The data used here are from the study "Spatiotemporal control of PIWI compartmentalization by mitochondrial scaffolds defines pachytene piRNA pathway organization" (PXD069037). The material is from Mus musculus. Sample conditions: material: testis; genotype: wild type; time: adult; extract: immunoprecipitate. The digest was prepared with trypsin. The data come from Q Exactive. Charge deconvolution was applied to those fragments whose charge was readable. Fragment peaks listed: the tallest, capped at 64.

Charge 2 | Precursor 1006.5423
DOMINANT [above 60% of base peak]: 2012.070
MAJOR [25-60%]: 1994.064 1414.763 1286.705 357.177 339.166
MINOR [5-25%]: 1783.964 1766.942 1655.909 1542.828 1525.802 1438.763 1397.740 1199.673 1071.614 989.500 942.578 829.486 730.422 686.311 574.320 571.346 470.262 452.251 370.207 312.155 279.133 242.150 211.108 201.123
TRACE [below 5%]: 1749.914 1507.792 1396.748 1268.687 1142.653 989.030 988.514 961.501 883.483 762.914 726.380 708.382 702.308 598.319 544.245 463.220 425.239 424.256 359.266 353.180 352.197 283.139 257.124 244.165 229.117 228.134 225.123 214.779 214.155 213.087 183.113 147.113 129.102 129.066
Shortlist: {"Q(deam)VQLQQSGAELVRPGSSVK": "firm"}
Mods: deamidation on Q1
Molecular formula: C85H146N26O30
Source protein: B2 18-5 monoclonal anti-human butyrylcholinesterase (BChE) heavy chain variable region (A0A0M3SU23)
Protein's organism: Mus musculus
Measured neutral mass: 2011.070 Da
Interpreted peaks: 129.066 [int. GA], 129.102 [y1-H2O], 147.113 [y1], 201.123 [a2], 211.108 [b2-H2O], 214.155 [int. QL-CO], 228.134 [int. VQ], 229.117 [b2], 242.150 [int. QL], 257.124 [int. QQ], 339.166 [b3-H2O], 357.177 [b3], 370.207 [int. QLQ], 452.251 [b4-H2O], 470.262 [b4], 574.320 [y6], 598.319 [b5], 726.380 [b6], 730.422 [y7], 762.914 [y15-H2O++], 829.486 [y8], 883.483 [y17-H2O++], 942.578 [y9], 1071.614 [y10], 1142.653 [y11], 1199.673 [y12], 1268.687 [y13-H2O], 1286.705 [y13], 1396.748 [y14-H2O], 1397.740 [y14-NH3], 1414.763 [y14], 1438.763 [b13], 1525.802 [y15-NH3], 1542.828 [y15], 1655.909 [y16], 1766.942 [y17-NH3], 1783.964 [y17], 2012.070 [precursor]